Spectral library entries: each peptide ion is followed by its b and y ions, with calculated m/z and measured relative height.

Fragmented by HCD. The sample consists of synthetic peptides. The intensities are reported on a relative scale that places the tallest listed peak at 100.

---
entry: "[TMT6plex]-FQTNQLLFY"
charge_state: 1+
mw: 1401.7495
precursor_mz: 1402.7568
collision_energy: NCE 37
Mz: [329.150,377.239,505.297,606.345,720.388,848.446,961.530,1074.615]
rel: [1,65,70,32,66,100,35,9]
annotation: ["y2","b1","b2","b3","b4","b5","b6","b7"]

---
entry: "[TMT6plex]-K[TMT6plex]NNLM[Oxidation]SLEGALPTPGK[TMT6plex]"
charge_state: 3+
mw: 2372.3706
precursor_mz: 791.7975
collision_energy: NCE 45
Mz: [265.679,294.218,351.239,376.276,408.261,433.297,464.803,530.350,538.320,581.836,587.428,631.398,638.378,701.471,702.900,728.450,731.410,815.514,841.534,928.598,969.593]
rel: [14,2,4,26,30,23,27,100,14,11,5,15,3,4,5,25,5,12,3,8,1]
annotation: ["y3++","b1++","b2++","y1","b3++","y2","b4++","y3","b5++","b6++","b1","y4","b7++","b2","b8++","y5","b9++","b3","y6","b4","y8"]

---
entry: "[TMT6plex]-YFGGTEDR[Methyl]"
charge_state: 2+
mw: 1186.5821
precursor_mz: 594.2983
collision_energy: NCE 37
Mz: [189.135,304.162,393.234,433.204,540.302,591.273,597.323,648.295,654.345,755.393,795.363,884.435,999.462]
rel: [100,46,33,2,11,3,7,11,8,9,17,12,17]
annotation: ["y1","y2","b1","y3","b2","y5","b3","y6","b4","b5","y7","b6","b7"]

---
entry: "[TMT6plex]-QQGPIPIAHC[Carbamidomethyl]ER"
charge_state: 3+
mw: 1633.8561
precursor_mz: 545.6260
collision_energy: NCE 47
Mz: [175.119,301.129,304.162,336.648,358.229,464.192,486.287,543.309,601.251,640.362,672.288,753.446,785.372,882.425]
rel: [19,7,5,2,40,12,37,100,9,7,20,8,6,12]
annotation: ["y1","y4++","y2","y5++","b1","y3","b2","b3","y4","b4","y5","b5","y6","y7"]